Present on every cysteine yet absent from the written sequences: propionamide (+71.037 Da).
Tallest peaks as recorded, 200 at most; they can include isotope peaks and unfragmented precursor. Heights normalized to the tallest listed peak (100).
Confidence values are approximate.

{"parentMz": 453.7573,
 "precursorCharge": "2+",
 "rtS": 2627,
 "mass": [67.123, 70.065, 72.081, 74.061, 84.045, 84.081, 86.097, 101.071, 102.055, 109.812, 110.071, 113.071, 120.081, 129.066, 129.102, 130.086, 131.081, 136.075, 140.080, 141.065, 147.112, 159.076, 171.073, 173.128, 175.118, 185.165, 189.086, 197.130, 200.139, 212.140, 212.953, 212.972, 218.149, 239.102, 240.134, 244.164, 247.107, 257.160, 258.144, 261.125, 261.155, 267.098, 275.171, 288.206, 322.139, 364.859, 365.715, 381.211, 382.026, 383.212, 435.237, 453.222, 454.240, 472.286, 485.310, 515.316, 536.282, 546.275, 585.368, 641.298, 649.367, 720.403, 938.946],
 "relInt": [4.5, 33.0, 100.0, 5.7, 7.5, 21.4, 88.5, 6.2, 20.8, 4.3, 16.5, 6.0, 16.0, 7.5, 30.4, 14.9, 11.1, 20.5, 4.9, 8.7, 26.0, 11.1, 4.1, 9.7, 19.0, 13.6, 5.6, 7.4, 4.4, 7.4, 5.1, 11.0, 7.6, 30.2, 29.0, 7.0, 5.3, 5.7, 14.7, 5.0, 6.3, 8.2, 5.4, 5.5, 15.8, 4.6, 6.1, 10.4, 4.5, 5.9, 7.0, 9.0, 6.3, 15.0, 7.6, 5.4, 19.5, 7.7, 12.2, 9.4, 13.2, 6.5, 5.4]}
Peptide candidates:
1. GTVLTLM(ox)R (confident)
Modified residues: oxidation on M7
Chemical formula: C38H71N11O12S
Mass error: -0.4 ppm
Backbone bonds with an ion: 5 of 7
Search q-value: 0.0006
Species: Bos taurus
Order not fixed by the main ion series: G1-T2, L6-M7
Marked peaks: immonium V = 72.081; immonium L/I = 86.097; b3-18 = 240.134; y4 = 536.282; y1 = 175.118; y4-64 = 472.286; b3 = 258.144; y5 = 649.367; y5-64 = 585.368; a2 = 131.081; b2 = 159.076; b2-18 = 141.065; y3 = 435.237; y6-18(2+) = 365.715; immonium T = 74.061; internal LM(ox) = 261.125

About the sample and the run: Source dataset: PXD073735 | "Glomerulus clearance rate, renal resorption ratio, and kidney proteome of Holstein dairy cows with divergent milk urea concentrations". The material is from Bos taurus. Conditions of this sample: strain: German Holstein; material: kidney cortex and medulla; medium: total mixed ration, 15% crude protein. The digestion used trypsin. The mass spectrometer was Q Exactive HF.